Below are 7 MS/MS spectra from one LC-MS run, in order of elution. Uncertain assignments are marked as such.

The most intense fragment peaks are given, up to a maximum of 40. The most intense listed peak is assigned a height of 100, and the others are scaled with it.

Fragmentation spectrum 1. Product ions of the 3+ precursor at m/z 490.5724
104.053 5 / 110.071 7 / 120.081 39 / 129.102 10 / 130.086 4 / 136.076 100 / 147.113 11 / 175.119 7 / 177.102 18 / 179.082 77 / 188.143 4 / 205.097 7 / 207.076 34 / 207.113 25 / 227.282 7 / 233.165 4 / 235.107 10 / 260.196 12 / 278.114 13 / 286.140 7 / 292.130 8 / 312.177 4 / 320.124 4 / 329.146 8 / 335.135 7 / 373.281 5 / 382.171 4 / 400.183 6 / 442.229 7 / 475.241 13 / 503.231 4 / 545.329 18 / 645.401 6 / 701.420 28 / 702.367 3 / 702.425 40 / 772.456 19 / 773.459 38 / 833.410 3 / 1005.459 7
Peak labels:
175.119,y1
312.177,y2
475.241,y3
702.367,y5
833.410,y6
1005.459,y8
503.231,y8++
205.097,b2
177.102,a2
320.124,FGD internal
104.053,imm M
110.071,imm H
120.081,imm F
136.076,imm Y
Top hit: GFIFGDMNIYHR, probability 0.95
Error: +2.2 ppm | Measured neutral mass: 1468.695 Da | Termini: one end was not made by the enzyme

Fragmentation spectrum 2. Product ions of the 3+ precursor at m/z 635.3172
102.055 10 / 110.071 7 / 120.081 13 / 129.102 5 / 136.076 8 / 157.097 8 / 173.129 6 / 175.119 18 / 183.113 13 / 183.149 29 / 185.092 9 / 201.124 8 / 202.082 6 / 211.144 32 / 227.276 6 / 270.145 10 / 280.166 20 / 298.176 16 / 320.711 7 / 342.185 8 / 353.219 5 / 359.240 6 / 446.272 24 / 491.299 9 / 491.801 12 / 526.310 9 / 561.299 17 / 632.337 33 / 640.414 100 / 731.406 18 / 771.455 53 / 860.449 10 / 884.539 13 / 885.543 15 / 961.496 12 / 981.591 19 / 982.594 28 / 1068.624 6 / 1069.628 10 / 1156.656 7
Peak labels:
175.119,y1
446.272,y4
561.299,y5
632.337,y6
731.406,y7
860.449,y8
961.496,y9
202.082,b2
102.055,imm E
Top hit: SNGQLNDTLTEVADGTLR, probability 0.90
Error: +0.8 ppm | Measured neutral mass: 1902.930 Da | Termini: one end was not made by the enzyme

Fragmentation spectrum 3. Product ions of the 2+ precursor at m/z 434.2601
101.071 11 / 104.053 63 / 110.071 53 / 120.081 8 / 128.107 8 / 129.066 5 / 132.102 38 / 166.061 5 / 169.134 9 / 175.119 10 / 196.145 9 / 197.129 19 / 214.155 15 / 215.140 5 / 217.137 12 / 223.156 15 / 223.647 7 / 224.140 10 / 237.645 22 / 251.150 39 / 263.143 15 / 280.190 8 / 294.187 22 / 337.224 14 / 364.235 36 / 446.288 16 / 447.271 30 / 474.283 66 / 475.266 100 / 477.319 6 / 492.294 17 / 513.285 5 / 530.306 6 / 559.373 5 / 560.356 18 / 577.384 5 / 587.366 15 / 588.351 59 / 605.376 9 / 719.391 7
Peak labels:
132.102,y1
263.143,y2
513.285,y4
492.294,b4
605.376,b5
224.140,b2-H2O
337.224,b3-H2O
474.283,b4-H2O
475.266,b4-NH3
237.645,b4-H2O++
587.366,b5-H2O
588.351,b5-NH3
294.187,b5-H2O++
719.391,b6-NH3
101.071,a1
214.155,a2
577.384,a5
223.156,LH-CO internal
251.150,LH internal
364.235,LLH internal
477.319,LLHL internal
104.053,imm M
110.071,imm H
Top hit: QLLHLMI, probability 0.98
Error: +1.0 ppm | Measured neutral mass: 866.506 Da | Termini: one end was not made by the enzyme

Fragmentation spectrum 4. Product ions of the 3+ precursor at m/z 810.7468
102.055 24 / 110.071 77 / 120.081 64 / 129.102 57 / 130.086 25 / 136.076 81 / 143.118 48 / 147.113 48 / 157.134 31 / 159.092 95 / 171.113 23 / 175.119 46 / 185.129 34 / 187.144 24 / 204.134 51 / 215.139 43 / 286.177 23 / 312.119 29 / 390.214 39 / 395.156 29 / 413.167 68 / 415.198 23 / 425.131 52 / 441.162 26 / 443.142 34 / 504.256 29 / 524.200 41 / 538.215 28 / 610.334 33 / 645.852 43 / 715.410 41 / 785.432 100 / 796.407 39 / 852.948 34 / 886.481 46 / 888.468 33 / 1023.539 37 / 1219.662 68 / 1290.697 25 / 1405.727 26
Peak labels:
147.113,y1
204.134,y2
390.214,y3
504.256,y4
785.432,y7
886.481,y8
1023.539,y9
1219.662,y11
610.334,y11++
1290.697,y12
645.852,y12++
1405.727,y13
796.407,y14++
852.948,y15++
888.468,y16++
312.119,b3
441.162,b4
129.102,y1-H2O
130.086,y1-NH3
524.200,b5-H2O
413.167,a4
157.134,LA-CO internal
185.129,LA internal
187.144,TL-CO internal
215.139,TL internal
286.177,TLA internal
415.198,LWD internal
443.142,D[Dehydrated]DET internal
102.055,imm E
110.071,imm H
159.092,imm W
Top hit: VD[Dehydrated]DETLALWDAPVHTPALNWGK, probability 0.40; VDD[Dehydrated]ETLALWDAPVHTPALNWGK, probability 0.40; VDDE[Dehydrated]TLALWDAPVHTPALNWGK, probability 0.05
The fragments leave the site open.
Measured neutral mass: 2429.219 Da

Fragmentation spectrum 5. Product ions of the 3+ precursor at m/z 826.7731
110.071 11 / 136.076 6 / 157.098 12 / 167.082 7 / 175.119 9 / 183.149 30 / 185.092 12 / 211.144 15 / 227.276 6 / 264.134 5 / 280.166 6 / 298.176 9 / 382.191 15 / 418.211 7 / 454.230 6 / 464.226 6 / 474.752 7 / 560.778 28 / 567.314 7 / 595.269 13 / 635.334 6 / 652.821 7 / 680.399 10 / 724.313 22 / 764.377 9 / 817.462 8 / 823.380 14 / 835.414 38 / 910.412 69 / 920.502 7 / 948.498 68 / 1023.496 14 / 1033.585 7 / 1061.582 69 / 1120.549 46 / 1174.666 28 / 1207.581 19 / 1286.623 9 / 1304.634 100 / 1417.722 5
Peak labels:
175.119,y1
464.226,y4
595.269,y5
724.313,y6
823.380,y7
910.412,y8
1023.496,y9
1120.549,y10
560.778,y10++
1207.581,y11
1304.634,y12
652.821,y12++
1417.722,y13
382.191,b3
635.334,b6
764.377,b7
835.414,b8
418.211,b8++
948.498,b9
474.752,b9++
1061.582,b10
1174.666,b11
1286.623,y12-H2O
920.502,a9
1033.585,a10
157.098,GV internal
167.082,PS-H2O internal
183.149,LP-CO internal
185.092,PS internal
211.144,LP internal
280.166,LPS-H2O internal
298.176,LPS internal
454.230,PGVEA internal
567.314,PGVEAL internal
110.071,imm H
Top hit: MIHPGVEALLLPSPISVEMSAMR, probability 0.99
Error: +5.3 ppm | Measured neutral mass: 2477.297 Da | Termini: one end was not made by the enzyme

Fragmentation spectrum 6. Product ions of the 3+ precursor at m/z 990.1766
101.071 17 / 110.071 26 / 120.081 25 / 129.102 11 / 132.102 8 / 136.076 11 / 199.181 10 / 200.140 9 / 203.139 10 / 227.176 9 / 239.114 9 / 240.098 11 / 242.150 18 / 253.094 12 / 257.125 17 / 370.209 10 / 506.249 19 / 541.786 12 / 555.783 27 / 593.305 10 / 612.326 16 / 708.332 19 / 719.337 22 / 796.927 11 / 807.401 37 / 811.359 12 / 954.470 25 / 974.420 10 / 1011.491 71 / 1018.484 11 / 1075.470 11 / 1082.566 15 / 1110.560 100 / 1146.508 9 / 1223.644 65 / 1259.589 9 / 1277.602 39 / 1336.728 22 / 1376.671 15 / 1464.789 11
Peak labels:
132.102,y1
203.139,y2
719.337,y6
1018.484,y9
1277.602,y12
1376.671,y13
593.305,b5
708.332,b6
807.401,b7
954.470,b8
1011.491,b9
506.249,b9++
1110.560,b10
555.783,b10++
1223.644,b11
612.326,b11++
1336.728,b12
1464.789,b13
796.927,b14++
1259.589,y12-H2O
1082.566,a10
199.181,LL-CO internal
227.176,LL internal
242.150,LQ internal
253.094,DH internal
257.125,QQ internal
370.209,LQQ internal
101.071,imm Q
110.071,imm H
120.081,imm F
136.076,imm Y
Top hit: VLDHQDVFGVLLQQVGTTGEIHDYTAL, probability 0.99
Error: +3.4 ppm | Measured neutral mass: 2967.508 Da | Termini: one end was not made by the enzyme

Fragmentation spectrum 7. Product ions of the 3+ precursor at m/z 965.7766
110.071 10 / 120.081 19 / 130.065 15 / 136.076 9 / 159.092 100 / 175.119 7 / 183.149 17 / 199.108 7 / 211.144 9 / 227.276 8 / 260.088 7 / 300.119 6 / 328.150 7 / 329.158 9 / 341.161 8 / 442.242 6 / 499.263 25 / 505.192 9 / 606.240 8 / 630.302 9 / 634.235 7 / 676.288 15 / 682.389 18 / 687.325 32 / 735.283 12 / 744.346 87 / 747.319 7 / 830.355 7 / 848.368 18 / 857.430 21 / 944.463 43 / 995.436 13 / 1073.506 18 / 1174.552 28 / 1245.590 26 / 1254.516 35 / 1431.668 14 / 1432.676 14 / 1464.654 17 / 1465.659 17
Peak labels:
175.119,y1
329.158,y3
442.242,y4
499.263,y5
630.302,y6
687.325,y7
744.346,y8
857.430,y9
944.463,y10
1073.506,y11
1174.552,y12
1245.590,y13
1431.668,y14
199.108,b2
328.150,b3
606.240,b5
735.283,b6
848.368,b7
995.436,b8
1254.516,b11
1464.654,b13
830.355,b7-H2O
183.149,PI-CO internal
211.144,PI internal
260.088,SGD internal
505.192,PEYD internal
634.235,PEYDE internal
747.319,PEYDEL internal
120.081,imm F
136.076,imm Y
159.092,imm W
1432.676,y14 M+1
1465.659,b13 M+1
Top hit: TPEYDELFSGDPIWATESIGGMGLD[Dehydrated]GR, probability 0.85
Error: +0.4 ppm | Measured neutral mass: 2894.308 Da

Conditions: Peptides were produced with trypsin as the protease. Precursors were fragmented using HCD.